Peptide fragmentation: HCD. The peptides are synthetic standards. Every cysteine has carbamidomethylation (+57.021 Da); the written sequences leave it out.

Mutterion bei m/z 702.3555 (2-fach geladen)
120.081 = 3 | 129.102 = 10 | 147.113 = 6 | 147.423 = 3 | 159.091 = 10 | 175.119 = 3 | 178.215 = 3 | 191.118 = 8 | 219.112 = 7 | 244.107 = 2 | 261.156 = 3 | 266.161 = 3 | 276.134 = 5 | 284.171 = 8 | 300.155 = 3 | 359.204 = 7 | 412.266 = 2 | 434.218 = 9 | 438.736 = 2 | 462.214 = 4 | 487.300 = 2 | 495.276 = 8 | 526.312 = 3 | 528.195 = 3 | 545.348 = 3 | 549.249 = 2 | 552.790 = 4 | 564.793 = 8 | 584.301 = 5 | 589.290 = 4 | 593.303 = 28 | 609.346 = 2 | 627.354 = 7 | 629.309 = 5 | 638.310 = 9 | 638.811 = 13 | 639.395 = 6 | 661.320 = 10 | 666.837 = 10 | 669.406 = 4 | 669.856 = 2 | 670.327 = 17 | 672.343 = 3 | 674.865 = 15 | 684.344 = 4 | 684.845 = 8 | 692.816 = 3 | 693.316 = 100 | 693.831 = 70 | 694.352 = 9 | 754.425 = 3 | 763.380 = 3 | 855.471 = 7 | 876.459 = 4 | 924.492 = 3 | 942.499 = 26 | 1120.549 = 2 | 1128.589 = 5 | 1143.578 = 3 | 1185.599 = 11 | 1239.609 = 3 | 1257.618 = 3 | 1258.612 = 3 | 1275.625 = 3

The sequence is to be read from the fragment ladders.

The neutral mass is 1402.696 Da for the 2+ precursor at m/z 702.3555.

y ladder (C-terminus first), start = water + proton (19.018):
y1 147.113: +128.095 = K
y2 284.171: +137.058 = H
y3 412.266: +128.095 = K
y4 526.312: +114.046 = N
y5 639.395: +113.083 = L/I
y6 754.425: +115.030 = D
y7 855.471: +101.046 = T
y8 942.499: +87.028 = S
y9 1128.589: +186.090 = W
y10 1185.599: +57.010 = G
The last y ion falls 218.10 short of MH+, which corresponds to a gap that could be A + F

Reading the b ions from the N-terminus, with a proton (1.007) as the start:
b2 219.112: +218.105 = a gap that could be A + F
b3 276.134: +57.022 = G
b4 462.214: +186.080 = W
b5 549.249: +87.035 = S
b? 1120.549: +571.300 = an unread stretch
b? 1257.618: +137.069 = H
The last b ion falls 128.08 short of MH+ minus water, which corresponds to K

Combined: [218.105]GWSTDLNKHK. These steps give only the mass of each gap. Read L as L or I.

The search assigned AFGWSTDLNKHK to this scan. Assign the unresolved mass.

218.105 Da is AF, whose residues add up to 218.106.
The peptide's calculated mass is 1402.699 Da.

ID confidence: high
Fragment ions: imm F 120.081; y1-H2O 129.102; y1 147.113; imm W 159.091; a2 191.118; b2 219.112; GW internal 244.107; y2-H2O 266.161; b3 276.134; y2 284.171; y3 412.266; a4 434.218; b4 462.214; y4 526.312; b5 549.249; y9^2+ 564.793; y10-H2O^2+ 584.301; y10^2+ 593.303; b11^2+ 629.309; y5 639.395; y11^2+ 666.837; y6 754.425; y7 855.471; y8-H2O 924.492; y8 942.499; b10 1120.549; y9 1128.589; y10 1185.599; b11-H2O 1239.609; b11 1257.618; b11 13C 1258.612